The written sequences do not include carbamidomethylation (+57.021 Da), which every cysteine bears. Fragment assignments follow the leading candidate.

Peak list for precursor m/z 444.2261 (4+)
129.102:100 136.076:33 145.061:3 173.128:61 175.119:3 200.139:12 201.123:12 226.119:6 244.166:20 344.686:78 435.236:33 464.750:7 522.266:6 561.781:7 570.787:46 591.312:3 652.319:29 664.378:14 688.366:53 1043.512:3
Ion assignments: 175.119 y1, 435.236 y3, 664.378 y5, 464.750 y7²⁺, 1043.512 y8, 522.266 y8²⁺, 570.787 y9²⁺, 652.319 y10²⁺, 561.781 y9-H2O²⁺, 145.061 a2, 136.076 immonium Y
Candidates, best first:
* DGVAKYPDTYTKPYR 0.99
Calculated mass: 1772.8733 Da
Share of listed intensity explained: 35%
Cleavages seen: 7 of 14
Source protein: VacJ lipoprotein (vacJ, Q88KX6)
Position in protein: 162-176
Organism: Pseudomonas putida
Precursor neutral mass: 1772.875 Da

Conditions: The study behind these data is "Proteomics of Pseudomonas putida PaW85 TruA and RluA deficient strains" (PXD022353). The sample was obtained from Pseudomonas putida KT2440. Sample conditions: strain: PaW85 (KT2440 isogenic); material: whole cells; genotype: truA deletion; medium: M9 glucose + casamino acids; time: mid-log phase. enzyme=trypsin. The data come from LTQ Orbitrap XL.